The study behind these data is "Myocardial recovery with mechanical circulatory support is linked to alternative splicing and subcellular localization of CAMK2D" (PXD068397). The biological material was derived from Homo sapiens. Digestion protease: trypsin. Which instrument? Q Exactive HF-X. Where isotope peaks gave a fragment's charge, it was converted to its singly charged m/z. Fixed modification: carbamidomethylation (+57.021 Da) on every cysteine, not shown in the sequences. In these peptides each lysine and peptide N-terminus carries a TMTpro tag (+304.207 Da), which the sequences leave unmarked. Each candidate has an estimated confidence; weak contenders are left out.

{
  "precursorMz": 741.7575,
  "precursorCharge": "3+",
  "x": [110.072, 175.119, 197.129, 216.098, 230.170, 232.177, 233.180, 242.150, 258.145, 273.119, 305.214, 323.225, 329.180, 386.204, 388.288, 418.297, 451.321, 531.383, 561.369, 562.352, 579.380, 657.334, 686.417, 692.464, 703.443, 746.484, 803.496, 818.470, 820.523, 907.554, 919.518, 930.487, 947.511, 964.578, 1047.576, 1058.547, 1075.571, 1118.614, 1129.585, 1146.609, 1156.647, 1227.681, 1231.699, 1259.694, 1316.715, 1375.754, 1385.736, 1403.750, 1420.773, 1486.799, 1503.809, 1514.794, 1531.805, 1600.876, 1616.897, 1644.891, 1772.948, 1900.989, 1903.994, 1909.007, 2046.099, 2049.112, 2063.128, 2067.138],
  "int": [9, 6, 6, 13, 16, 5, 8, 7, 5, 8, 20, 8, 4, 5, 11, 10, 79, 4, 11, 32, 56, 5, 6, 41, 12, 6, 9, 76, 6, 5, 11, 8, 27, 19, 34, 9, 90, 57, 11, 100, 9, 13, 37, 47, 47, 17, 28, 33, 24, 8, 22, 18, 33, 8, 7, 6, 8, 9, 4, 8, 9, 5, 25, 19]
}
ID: RIEDEQALGSQLQK
Match confidence: secure
PTMs: only the fixed ones | Theoretical neutral mass: 2222.2516 Da | Explained intensity: 80% | From protein: Myosin-7 (MYH7, P12883) | Residues: 1093-1106 | Protein's organism: Homo sapiens | Residues the ladder does not order: R1-E3
Marked peaks: y1 451.321, y2 579.380, y3 692.464, y4 820.523, y5 907.554, y6 964.578, b3 703.443, b4 818.470, b5 947.511, b6 1075.571, b7 1146.609, b8 1259.694, b9 1316.715, b10 1403.750, b11 1531.805, b12 1644.891, b13 1772.948, y2-18 561.369, y2-17 562.352, y4-17 803.496, y11-17 1503.809, b3-17 686.417, b5-17 930.487, b6-17 1058.547, b7-17 1129.585, b10-18 1385.736, a5 919.518, a6 1047.576, a7 1118.614, a8 1231.699, a10 1375.754, a12 1616.897, internal SQ 216.098, internal QL 242.150, internal LGS 258.145, internal GSQ 273.119, internal SQL 329.180, internal LGSQ 386.204, cleaved tag 305.214